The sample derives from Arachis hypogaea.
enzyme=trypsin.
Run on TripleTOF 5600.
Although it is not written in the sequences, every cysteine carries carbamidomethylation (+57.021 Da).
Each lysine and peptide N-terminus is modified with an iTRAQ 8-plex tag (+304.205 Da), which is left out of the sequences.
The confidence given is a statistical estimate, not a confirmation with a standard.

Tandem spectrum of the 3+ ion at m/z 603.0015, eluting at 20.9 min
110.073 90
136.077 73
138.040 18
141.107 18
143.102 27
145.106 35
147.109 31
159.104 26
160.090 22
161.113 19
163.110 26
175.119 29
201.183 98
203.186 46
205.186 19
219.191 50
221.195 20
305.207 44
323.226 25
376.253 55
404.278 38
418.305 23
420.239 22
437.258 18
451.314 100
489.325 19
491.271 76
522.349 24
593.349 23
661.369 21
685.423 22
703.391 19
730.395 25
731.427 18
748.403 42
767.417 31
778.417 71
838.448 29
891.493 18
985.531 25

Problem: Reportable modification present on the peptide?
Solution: Modifications to report: none.

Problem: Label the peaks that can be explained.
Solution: 491.271 b2 | 136.077 imm Y | 778.417 y7 | 376.253 b1 | 748.403 b5 | 175.119 y1 | 730.395 b5-18 | 593.349 y5 | 661.369 b4 | 437.258 y3 | 891.493 y8

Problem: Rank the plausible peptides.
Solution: ADLGSPALGQGVVYR
Posterior probability: 0.99
Runners-up: -

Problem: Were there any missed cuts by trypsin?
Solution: It has none.